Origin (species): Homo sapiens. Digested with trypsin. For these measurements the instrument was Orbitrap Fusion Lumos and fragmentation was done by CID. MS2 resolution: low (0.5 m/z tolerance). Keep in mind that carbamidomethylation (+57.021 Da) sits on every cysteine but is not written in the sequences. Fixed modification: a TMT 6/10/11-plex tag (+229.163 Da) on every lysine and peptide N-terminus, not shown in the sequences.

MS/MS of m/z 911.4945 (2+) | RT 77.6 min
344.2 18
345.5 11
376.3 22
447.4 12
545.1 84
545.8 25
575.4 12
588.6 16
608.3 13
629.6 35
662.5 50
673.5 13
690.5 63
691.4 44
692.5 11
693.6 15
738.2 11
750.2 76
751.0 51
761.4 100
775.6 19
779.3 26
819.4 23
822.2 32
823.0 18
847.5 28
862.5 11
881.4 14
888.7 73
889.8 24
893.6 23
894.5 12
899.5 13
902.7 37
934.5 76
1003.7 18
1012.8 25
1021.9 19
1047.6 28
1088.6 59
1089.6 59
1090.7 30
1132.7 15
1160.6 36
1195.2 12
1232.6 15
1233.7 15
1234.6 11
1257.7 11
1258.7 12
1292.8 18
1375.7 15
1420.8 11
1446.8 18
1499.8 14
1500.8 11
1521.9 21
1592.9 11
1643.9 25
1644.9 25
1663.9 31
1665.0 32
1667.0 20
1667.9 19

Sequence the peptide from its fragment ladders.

For the precursor at m/z 911.4945 in charge state 2+, the neutral mass is 1820.974 Da.

The y ladder begins at 19.018 (water plus a proton) and is read from the C-terminus:
y1 376.3: +357.3 = K(+229.16)
y2 447.4: +71.1 = A
y3 575.4: +128.0 = Q
y4 662.5: +87.1 = S
y5 775.6: +113.1 = L/I
y6 888.7: +113.1 = L/I
y7 1003.7: +115.0 = D
y8 1132.7: +129.0 = E
y9 1292.8: +160.1 = C(+57.02)
y10 1420.8: +128.0 = Q
y11 1521.9: +101.1 = T
From the last y ion to the whole peptide (MH+): 300.1 = A with the terminal +229.16

Stepping through the b ions from the N-terminus, beginning from a proton (1.007):
b? 690.5: +689.5 = an unresolved gap
b? 819.4: +128.9 = E
b? 934.5: +115.1 = D
b? 1047.6: +113.1 = L/I
b? 1160.6: +113.0 = L/I
b? 1375.7: +215.1 = a gap (could be N + T, or Q + S, in either order)
b? 1446.8: +71.1 = A
Subtracting water and the last b ion from MH+: 357.2 = K(+229.16)

The peptide comes out as ATQCEDLLSQAK, calculated mass 1820.971 Da. These steps cannot tell L from I.

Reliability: 0.99
Ion assignments: 761.4 y11++, 934.5 b6, 888.7 y6, 690.5 b4, 662.5 y4, 902.7 prec-H2O++, 1160.6 b8, 1047.6 b7, 889.8 y6 13C, 819.4 b5, 376.3 y1, 1521.9 y11, 775.6 y5, 1292.8 y9, 1446.8 b11, 1003.7 y7, 1132.7 y8, 1375.7 b10, 673.5 b4-NH3, 575.4 y3, 447.4 y2, 1420.8 y10